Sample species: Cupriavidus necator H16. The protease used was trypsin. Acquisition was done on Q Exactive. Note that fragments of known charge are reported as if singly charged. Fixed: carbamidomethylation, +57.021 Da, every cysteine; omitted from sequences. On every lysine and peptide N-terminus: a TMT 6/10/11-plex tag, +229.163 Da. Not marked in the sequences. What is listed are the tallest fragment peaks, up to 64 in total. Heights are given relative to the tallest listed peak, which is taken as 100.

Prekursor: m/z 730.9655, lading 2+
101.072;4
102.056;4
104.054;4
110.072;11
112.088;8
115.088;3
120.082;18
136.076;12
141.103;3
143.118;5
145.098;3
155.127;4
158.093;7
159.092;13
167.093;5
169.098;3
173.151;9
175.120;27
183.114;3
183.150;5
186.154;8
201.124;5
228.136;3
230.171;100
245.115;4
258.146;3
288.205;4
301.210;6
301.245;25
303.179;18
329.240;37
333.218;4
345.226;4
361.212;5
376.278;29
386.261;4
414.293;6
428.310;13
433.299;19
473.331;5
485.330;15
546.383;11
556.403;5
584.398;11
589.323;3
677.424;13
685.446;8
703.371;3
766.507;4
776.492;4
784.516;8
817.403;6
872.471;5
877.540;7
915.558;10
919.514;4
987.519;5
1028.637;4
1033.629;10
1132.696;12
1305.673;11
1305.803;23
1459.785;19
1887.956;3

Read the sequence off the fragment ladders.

In neutral form, the 2+ precursor at m/z 730.9655 has a mass of 1459.916 Da.

y series, read from the C-terminus, starting from water plus a proton (19.018):
y1 376.278: +357.260 = K(+229.16)
y2 433.299: +57.021 = G
y3 546.383: +113.084 = L/I
y4 677.424: +131.041 = M
y5 776.492: +99.068 = V
y6 877.540: +101.048 = T
y 1033.629: +156.089 = a gap (could be R, or G + V, in either order)
y 1132.696: +99.067 = V
The whole peptide (MH+) lies 328.23 above the last y ion, matching V with the terminal +229.16

Take a proton (1.007) as the start and read the b series from the N-terminus:
b1 329.240: +328.233 = V with the terminal +229.16
b2 428.310: +99.070 = V
b3 485.330: +57.020 = G
b4 584.398: +99.068 = V
b5 685.446: +101.048 = T
b6 784.516: +99.070 = V
b7 915.558: +131.042 = M
b8 1028.637: +113.079 = L/I
(MH+ - H2O) less the final b ion: 414.28 = a gap (could be G + K(+229.16), in either order)

It matches VVGVTVMIGK, which is 1459.920 Da by calculation. The ladders do not distinguish L from I.

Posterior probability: 0.99
Peak labels: whole tag = 230.171, b1 = 329.240, y1 = 376.278, a1 = 301.245, y2 = 433.299, b3 = 485.330, y4 = 677.424, b2 = 428.310, y9 = 1132.696, y3 = 546.383, b4 = 584.398, b7 = 915.558, y8 = 1033.629, b6 = 784.516, b5 = 685.446, y6 = 877.540, a4 = 556.403, y5 = 776.492, b8 = 1028.637, b6-H2O = 766.507, imm(M) = 104.054, internal GVT = 258.146